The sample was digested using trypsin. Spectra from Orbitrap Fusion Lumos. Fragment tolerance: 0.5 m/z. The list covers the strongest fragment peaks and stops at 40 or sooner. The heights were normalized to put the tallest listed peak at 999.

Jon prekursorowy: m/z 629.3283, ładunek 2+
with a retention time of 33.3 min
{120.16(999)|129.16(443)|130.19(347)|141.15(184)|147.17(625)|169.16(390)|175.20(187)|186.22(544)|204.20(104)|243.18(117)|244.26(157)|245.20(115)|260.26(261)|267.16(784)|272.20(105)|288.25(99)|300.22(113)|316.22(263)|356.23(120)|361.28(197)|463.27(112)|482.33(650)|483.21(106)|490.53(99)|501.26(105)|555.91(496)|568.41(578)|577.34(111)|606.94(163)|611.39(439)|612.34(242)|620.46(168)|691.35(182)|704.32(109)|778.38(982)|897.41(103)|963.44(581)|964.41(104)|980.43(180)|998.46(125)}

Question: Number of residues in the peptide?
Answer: A total of 10 residues.

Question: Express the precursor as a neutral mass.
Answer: 1256.642 Da, i.e. (m/z − 1.00728) × 2.

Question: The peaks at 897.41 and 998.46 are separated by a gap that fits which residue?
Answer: It works out to 101.05, which fits threonine (T) (residue mass 101.05).

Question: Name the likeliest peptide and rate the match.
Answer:
1. FFK(cam)SNSETIK [0.90]

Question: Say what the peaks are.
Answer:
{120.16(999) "unassigned"|129.16(443) "y1-H2O"|130.19(347) "unassigned"|141.15(184) "unassigned"|147.17(625) "y1"|169.16(390) "unassigned"|175.20(187) "unassigned"|186.22(544) "unassigned"|204.20(104) "unassigned"|243.18(117) "y2-NH3"|244.26(157) "unassigned"|245.20(115) "unassigned"|260.26(261) "y2"|267.16(784) "a2"|272.20(105) "unassigned"|288.25(99) "unassigned"|300.22(113) "unassigned"|316.22(263) "unassigned"|356.23(120) "unassigned"|361.28(197) "y3"|463.27(112) "b3-NH3"|482.33(650) "y8^2"|483.21(106) "unassigned"|490.53(99) "unassigned"|501.26(105) "unassigned"|555.91(496) "y9^2"|568.41(578) "unassigned"|577.34(111) "y5"|606.94(163) "unassigned"|611.39(439) "unassigned"|612.34(242) "unassigned"|620.46(168) "parent-H2O^2"|691.35(182) "y6"|704.32(109) "unassigned"|778.38(982) "y7"|897.41(103) "b7"|963.44(581) "y8"|964.41(104) "y8 13C"|980.43(180) "b8-H2O"|998.46(125) "b8"}

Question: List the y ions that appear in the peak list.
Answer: y1, y2, y3, y5, y6, y7, y8 and y9.

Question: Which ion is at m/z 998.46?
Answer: That peak, m/z 998.46, is b8: the first 8 residues (FFKSNSET), charge 1+.

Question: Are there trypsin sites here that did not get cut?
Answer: No missed sites.